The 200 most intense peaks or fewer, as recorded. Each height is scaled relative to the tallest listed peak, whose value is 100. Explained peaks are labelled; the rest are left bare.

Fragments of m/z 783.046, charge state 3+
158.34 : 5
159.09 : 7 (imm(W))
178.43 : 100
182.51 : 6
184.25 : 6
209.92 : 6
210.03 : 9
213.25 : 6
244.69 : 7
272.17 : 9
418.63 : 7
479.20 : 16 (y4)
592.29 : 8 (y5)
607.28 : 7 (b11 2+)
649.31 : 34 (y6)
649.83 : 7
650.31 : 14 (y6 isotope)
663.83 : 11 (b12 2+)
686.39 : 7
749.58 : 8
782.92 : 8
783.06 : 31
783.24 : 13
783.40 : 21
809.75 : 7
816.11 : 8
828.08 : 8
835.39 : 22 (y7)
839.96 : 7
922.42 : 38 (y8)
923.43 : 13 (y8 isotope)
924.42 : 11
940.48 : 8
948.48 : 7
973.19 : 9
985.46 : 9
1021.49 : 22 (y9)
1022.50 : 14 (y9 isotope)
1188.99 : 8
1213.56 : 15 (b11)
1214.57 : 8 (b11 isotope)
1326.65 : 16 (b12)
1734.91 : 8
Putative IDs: {"DPNTDRWVATGIVSWGIGC[Carbamidomethyl]SR": "90%"}
PTMs: carbamidomethylation on C19 | Monoisotopic mass: 2346.1175 Da | Backbone bonds with an ion: 7 of 20 | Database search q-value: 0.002 | Source protein: Complement C1r subcomponent (C1R, P00736) | Location: 662-682

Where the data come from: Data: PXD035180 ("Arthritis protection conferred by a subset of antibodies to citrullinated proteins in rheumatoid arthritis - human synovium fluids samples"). This sample is of Homo sapiens origin. The sample: material: synovial fluid, immunoprecipitated; clinical group: rheumatoid arthritis. Enzyme: trypsin. Acquired on Orbitrap Fusion Lumos with HCD.